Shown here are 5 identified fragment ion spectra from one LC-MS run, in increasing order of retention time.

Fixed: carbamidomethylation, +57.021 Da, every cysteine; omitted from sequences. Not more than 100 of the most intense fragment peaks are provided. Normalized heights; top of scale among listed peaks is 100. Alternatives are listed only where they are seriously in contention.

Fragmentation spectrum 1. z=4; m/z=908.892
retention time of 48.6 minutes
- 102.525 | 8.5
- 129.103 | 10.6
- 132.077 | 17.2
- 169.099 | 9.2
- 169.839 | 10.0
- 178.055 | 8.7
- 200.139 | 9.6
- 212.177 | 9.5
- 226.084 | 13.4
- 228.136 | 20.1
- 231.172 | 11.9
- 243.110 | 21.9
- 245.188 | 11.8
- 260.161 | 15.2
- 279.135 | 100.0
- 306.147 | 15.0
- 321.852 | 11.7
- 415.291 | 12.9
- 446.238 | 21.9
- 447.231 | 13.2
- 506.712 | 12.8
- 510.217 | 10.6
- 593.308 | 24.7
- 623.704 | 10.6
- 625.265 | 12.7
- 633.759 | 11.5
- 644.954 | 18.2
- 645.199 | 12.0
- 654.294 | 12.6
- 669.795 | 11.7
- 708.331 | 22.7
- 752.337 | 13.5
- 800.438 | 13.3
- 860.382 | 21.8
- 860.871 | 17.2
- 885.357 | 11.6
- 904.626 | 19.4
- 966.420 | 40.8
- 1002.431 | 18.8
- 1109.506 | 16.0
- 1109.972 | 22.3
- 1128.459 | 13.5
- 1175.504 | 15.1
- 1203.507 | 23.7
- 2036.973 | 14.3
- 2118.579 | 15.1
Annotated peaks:
b_2-NH3: 226.084
VGA internal: 228.136
b_2: 243.110
y_4: 446.238
y_8++: 447.231
y_5: 593.308
PDHSST internal: 625.265
b_13-NH3++: 633.759
y_12++: 654.294
y_6: 708.331
b_7: 752.337
y_16++: 860.382
y_18++: 966.420
y_22++: 1109.506
y_24++: 1203.507
Best candidate: NQSDAHVGACSVGMGSAAPDHSSTPSDDGKDFPSSR via the M+1 peak
Match probability: 90%
Next best: none found
Monoisotopic mass: 3630.5336 Da; Source protein: Protein kinase domain-containing protein (AXG93_209s1260, A0A176VHC8); Residues: 230-265; Residues whose order the peaks leave open: N1-Q2, S3-V7, G8-V12, G13-M14, G15-A18, P19-D20, H21-T24, P25-D28, G29-K30, P33-R36

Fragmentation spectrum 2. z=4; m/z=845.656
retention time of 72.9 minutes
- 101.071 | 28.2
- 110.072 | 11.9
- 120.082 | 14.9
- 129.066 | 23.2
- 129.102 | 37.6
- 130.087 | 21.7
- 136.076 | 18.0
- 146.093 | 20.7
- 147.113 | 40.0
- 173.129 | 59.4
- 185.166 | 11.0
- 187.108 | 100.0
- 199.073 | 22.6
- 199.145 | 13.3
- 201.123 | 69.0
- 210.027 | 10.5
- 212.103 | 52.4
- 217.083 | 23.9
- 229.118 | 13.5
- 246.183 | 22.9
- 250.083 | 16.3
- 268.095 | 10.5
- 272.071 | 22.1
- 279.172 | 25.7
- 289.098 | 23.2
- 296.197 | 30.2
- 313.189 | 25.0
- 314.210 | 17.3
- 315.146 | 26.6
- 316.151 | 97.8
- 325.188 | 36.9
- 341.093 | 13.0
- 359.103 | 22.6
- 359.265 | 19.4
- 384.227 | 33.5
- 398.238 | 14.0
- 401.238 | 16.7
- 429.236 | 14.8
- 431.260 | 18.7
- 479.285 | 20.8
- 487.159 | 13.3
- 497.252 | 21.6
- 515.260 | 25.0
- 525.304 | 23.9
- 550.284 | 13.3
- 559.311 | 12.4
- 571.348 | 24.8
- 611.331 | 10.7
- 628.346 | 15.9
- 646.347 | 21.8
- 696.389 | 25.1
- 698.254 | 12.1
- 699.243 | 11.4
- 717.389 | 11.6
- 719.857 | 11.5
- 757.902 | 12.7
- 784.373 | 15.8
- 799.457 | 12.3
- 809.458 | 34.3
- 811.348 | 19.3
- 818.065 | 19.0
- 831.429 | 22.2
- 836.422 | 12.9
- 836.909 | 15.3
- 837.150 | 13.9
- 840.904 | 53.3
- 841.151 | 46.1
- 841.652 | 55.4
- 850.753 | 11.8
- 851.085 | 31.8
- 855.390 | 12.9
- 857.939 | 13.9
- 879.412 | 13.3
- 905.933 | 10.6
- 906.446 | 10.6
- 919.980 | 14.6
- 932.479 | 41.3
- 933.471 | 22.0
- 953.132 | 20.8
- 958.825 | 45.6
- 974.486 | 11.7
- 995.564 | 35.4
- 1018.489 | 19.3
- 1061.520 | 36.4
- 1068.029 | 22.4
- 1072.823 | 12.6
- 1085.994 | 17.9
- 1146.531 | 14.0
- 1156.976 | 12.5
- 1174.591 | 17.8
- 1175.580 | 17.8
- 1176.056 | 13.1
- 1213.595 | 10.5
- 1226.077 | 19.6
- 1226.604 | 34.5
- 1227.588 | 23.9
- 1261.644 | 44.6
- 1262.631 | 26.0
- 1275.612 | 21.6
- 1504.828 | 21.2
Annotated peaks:
a_1: 101.071
Imm-H: 110.072
y_1-H2O: 129.102
y_1-NH3: 130.087
y_1: 147.113
y_2: 246.183
b_2-NH3: 272.071
b_2: 289.098
IVT-H2O internal: 296.197
IVT internal: 314.210
TDV internal: 316.151
PNI internal: 325.188
b_3-NH3: 359.103
y_3: 359.265
b_4-H2O: 487.159
y_9++: 525.304
y_5: 571.348
b_6-H2O: 698.254
b_6-NH3: 699.243
y_7: 799.457
b_7-H2O: 811.348
prec-H2O++++: 840.904
prec-NH3++++: 841.151
y_22+++: 850.753
y_22+++ iso1: 851.085
y_25+++: 958.825
y_16++: 974.486
y_20++: 1175.580
Best candidate: QCSEPNIVTTDVSHCSEQEKHLEVPDLVK via the M+1 peak
Match probability: 85%
Next best: QCSEPNIVTTDVSHCSEQ[Deamidated]EKHLEVPDLVK [5%]
Deamidation and a 13C precursor both add about 1 Da.
Monoisotopic mass: 3377.5868 Da; Residues whose order the peaks leave open: Q1-C2, S3-E4, P5-I7, V8-T9, T10-S13, H14-K20, H21-L22, E23-V24, P25-D26

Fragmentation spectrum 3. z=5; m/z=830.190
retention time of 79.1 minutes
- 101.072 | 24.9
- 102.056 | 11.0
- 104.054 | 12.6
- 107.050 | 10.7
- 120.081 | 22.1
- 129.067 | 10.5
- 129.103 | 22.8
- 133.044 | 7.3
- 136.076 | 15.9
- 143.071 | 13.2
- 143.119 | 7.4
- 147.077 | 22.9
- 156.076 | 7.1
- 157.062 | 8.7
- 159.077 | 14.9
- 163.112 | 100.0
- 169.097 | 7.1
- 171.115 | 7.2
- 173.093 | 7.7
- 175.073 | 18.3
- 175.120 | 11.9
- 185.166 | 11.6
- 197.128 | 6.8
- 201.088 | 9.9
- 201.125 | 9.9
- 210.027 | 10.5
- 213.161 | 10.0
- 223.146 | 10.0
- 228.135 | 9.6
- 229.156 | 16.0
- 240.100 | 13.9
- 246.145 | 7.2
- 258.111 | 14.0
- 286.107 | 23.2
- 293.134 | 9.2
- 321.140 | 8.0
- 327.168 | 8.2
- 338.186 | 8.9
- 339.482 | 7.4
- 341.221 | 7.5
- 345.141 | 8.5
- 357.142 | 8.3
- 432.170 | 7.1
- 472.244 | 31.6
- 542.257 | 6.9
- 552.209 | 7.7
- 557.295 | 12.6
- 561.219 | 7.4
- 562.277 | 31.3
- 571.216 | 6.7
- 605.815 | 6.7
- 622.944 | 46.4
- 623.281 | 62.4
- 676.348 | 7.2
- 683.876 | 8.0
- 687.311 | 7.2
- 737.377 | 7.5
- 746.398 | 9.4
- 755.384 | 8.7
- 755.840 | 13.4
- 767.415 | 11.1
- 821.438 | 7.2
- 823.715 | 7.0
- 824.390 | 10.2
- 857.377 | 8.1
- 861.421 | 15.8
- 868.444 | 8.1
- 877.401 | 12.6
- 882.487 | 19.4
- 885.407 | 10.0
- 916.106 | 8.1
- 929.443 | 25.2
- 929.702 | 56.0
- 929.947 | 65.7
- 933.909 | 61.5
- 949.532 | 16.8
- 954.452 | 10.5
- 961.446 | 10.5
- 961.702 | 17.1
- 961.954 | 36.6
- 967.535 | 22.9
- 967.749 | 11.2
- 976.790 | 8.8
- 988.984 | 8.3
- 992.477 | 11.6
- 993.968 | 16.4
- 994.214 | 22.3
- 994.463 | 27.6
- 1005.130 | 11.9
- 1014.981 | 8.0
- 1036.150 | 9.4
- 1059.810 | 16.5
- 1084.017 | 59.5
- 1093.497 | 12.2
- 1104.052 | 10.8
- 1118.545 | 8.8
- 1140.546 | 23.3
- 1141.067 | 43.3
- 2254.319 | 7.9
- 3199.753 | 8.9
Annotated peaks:
Imm-Q: 101.072
Imm-E: 102.056
Imm-M: 104.054
Imm-C(cam): 133.044
a_2: 147.077
b_2-H2O: 157.062
b_2: 175.073
y_1: 175.120
AAD internal: 258.111
b_3-H2O: 286.107
y_5++: 338.186
SEQ internal: 345.141
PGSD internal: 357.142
b_4: 432.170
y_4: 562.277
y_16+++: 622.944
y_16+++ iso1: 623.281
y_6: 746.398
y_12++: 755.840
y_7: 861.421
y_24+++: 916.106
y_16++: 933.909
y_25+++: 954.452
y_8: 992.477
b_20++: 1084.017
y_9: 1093.497
b_21++: 1140.546
Best candidate: SSEQPLRTAADEDVIRPADDIPGSDCKETMDALCNLR via the M+1 peak
Match probability: 90%
Next best: none found
Monoisotopic mass: 4144.9100 Da; Residues whose order the peaks leave open: E3-Q4, P5-E12, V14-D20, P22-D25, C26-E28, C34-L36

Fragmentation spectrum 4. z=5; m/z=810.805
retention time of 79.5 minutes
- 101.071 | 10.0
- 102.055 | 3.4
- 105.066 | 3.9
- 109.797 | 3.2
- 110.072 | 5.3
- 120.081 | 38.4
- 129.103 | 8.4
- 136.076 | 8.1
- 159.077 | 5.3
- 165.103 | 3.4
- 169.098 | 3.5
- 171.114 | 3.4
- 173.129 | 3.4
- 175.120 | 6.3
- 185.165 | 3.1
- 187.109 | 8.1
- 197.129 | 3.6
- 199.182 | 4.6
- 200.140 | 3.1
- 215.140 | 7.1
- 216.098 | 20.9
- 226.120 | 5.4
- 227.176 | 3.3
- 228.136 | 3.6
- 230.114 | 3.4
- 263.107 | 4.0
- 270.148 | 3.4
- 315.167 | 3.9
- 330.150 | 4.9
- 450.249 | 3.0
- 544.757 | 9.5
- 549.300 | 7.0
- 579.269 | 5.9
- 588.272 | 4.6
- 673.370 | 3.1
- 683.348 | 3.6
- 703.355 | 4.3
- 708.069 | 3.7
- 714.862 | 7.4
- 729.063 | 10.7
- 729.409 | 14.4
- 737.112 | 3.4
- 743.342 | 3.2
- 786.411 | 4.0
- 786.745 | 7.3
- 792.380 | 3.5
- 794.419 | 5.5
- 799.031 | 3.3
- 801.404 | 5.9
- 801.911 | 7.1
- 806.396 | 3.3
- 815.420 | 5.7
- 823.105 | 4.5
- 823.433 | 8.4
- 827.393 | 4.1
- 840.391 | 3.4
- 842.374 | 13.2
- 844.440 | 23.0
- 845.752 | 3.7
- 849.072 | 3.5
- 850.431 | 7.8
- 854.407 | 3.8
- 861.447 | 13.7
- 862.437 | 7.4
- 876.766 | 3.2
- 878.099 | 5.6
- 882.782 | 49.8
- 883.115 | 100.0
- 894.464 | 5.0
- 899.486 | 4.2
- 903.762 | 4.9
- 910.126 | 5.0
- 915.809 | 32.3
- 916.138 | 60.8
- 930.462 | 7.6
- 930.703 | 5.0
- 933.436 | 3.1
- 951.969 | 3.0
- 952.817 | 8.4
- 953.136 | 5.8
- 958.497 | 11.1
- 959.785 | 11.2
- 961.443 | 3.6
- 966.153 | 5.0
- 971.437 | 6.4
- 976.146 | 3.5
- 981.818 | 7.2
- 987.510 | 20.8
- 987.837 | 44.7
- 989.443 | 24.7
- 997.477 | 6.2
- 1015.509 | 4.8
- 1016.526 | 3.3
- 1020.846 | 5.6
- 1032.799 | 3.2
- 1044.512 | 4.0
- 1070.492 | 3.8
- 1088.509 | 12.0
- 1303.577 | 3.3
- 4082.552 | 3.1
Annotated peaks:
Imm-Q: 101.071
Imm-H: 110.072
Imm-F: 120.081
y_1: 175.120
VSQ internal: 315.167
b_3: 330.150
y_9++: 549.300
y_11++: 683.348
y_19+++: 729.063
y_21+++: 786.411
y_21+++ iso1: 786.745
y_22+++: 815.420
b_9: 842.374
y_23+++: 844.440
y_24+++: 882.782
y_24+++ iso1: 883.115
y_25+++: 915.809
y_25+++ iso1: 916.138
y_26+++: 958.497
a_10: 961.443
b_10-H2O: 971.437
y_27+++: 987.510
y_27+++ iso1: 987.837
b_10: 989.443
b_11-H2O: 1070.492
b_11: 1088.509
Best candidate: MPTPVDSGGFVSQVDSSGDGLRPLPSVMHPSRPPIM[Oxidation]QR via the M+2 peak
Match probability: 85%
Next best: none found
Monoisotopic mass: 4046.9765 Da; Residues whose order the peaks leave open: M1-T3, P4-G9, G18-D19, G20-V27, M28-H29, P30-Q37

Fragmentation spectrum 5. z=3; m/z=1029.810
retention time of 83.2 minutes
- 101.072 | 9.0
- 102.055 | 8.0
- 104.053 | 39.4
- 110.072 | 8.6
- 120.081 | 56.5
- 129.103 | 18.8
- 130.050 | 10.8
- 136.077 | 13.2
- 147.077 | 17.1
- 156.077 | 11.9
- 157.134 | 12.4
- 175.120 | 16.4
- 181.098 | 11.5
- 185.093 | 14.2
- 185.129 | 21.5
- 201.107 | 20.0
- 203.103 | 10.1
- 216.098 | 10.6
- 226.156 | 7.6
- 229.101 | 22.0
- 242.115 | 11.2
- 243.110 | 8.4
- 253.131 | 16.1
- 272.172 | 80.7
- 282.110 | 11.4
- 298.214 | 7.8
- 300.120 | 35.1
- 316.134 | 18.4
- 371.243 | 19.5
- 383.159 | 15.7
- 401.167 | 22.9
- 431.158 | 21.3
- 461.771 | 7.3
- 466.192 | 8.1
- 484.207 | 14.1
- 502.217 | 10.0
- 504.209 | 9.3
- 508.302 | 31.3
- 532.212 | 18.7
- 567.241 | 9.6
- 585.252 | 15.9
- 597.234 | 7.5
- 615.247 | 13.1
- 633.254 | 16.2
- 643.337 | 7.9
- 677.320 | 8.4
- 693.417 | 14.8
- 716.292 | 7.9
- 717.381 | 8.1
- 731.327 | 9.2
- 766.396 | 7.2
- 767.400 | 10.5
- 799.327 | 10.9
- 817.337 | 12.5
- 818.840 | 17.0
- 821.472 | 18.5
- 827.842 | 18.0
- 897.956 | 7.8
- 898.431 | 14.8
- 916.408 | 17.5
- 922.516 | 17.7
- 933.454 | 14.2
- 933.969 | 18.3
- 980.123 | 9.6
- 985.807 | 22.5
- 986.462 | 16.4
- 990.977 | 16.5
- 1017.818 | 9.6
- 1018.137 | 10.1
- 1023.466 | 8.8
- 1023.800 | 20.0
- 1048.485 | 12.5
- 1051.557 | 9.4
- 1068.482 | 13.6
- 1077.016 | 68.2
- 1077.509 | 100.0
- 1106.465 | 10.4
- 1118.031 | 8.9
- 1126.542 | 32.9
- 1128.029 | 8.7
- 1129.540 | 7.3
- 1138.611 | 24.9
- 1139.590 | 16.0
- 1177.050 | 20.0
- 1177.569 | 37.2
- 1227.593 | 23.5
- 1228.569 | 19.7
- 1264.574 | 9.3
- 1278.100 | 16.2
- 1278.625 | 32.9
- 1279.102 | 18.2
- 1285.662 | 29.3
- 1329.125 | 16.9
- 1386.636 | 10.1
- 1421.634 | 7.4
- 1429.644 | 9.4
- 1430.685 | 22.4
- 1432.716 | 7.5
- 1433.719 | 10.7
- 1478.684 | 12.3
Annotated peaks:
Imm-E: 102.055
Imm-M: 104.053
Imm-H: 110.072
Imm-F: 120.081
y_1: 175.120
PS internal: 185.093
a_2: 201.107
TT internal: 203.103
NT internal: 216.098
b_2: 229.101
y_2: 272.172
PSD-H2O internal: 282.110
PSD internal: 300.120
b_3: 316.134
y_3: 371.243
PSDT internal: 401.167
b_4: 431.158
y_9++: 461.771
PSDTT internal: 502.217
y_4: 508.302
b_5: 532.212
b_6-H2O: 615.247
b_6: 633.254
y_12++: 643.337
y_6: 693.417
b_7-H2O: 716.292
y_14++: 767.400
b_8-H2O: 817.337
y_8: 821.472
y_16++: 897.956
b_9-H2O: 916.408
y_9: 922.516
y_17++: 933.454
y_18++: 990.977
prec-H2O+++: 1023.466
prec-NH3+++: 1023.800
y_19++: 1048.485
y_10: 1051.557
y_20-NH3++: 1068.482
y_20++: 1077.016
y_20++ iso1: 1077.509
b_11: 1106.465
y_21-NH3++: 1118.031
y_21++: 1126.542
y_11: 1138.611
y_22++: 1177.050
y_23++: 1227.593
y_24++: 1278.100
y_12: 1285.662
y_27++: 1429.644
y_13: 1432.716
y_13 iso1: 1433.719
Best candidate: MPSDTTTTVGDDAFNTFFSETGAGKHVPR via the M+1 peak
Match probability: 99%
Next best: none found
Monoisotopic mass: 3085.4087 Da; Residues whose order the peaks leave open: M1-P2, F14-N15, G22-A23, G24-K25

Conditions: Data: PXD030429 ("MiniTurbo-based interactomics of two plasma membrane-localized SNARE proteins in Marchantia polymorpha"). organism=Marchantia polymorpha. Protein cleavage by trypsin. How were the spectra acquired? On Q Exactive, using HCD.